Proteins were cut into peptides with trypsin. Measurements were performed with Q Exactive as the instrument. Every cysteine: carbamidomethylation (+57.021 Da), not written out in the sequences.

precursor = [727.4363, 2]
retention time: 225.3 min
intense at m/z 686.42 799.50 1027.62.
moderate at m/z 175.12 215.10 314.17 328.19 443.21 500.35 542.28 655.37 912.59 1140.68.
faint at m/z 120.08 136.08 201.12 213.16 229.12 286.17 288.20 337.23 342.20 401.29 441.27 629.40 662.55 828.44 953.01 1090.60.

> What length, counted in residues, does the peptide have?
The peptide is 13 residues long.

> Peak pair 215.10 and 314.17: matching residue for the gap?
The gap amounts to 99.07; the matching residue is valine (V) at residue mass 99.07.

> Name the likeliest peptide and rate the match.
VDVLDLIGEVLLR [99%]

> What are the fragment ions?
ion	m/z
y6	686.42
y7	799.50
y9	1027.62
b3	314.17
b2	215.10
y8	912.59
internal DVL	328.19
y10	1140.68
y4	500.35
y1	175.12
b6	655.37
internal DVLD	443.21
b5	542.28
internal VLDL	441.27
internal LDL	342.20
y5	629.40
internal VL	213.16
y2	288.20
internal LD-CO	201.12
internal LD	229.12
y3	401.29
a3	286.17

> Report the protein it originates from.
Cullin-associated NEDD8-dissociated protein 1 (cand-1, G5ED41), residues 152 to 164.

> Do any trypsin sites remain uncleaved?
Zero.